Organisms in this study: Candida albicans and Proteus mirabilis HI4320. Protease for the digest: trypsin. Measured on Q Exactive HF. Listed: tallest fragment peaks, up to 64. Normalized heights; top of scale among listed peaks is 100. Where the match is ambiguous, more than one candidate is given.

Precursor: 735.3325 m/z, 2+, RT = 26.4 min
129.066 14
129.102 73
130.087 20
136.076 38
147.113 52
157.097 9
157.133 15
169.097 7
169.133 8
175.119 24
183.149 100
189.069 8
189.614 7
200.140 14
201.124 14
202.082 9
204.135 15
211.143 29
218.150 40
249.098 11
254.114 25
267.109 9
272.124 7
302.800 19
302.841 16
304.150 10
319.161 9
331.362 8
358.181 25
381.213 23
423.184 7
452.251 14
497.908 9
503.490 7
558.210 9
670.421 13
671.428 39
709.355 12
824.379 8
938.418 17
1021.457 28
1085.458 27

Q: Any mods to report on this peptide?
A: Reportable modification: yes; oxidation on M5.

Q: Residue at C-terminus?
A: It is lysine (K).

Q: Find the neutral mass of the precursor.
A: (m/z − 1.00728) × 2 = 1468.650 Da.

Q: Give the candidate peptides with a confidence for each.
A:
1) SSPIM(ox)NDEQAYAK: 0.99

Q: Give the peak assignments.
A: y1-H2O = 129.10; y1-NH3 = 130.09; immonium Y = 136.08; y1 = 147.11; y2-H2O = 200.14; y2-NH3 = 201.12; y2 = 218.15; b3-H2O = 254.11; b3 = 272.12; int(PIM(ox)) = 358.18; y3 = 381.21; y4 = 452.25; y6 = 709.36; y7 = 824.38; y8 = 938.42; y9-CH4SO = 1021.46; y9 = 1085.46

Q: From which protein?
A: Chaperone SurA (surA, B4F2I0, Proteus mirabilis), residues 298 to 310.

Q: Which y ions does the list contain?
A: y1, y2, y3, y4, y6, y7, y8 and y9.

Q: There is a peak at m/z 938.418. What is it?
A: You are looking at y8 at m/z 938.418, which corresponds to the last 8 residues (NDEQAYAK), charge 1+.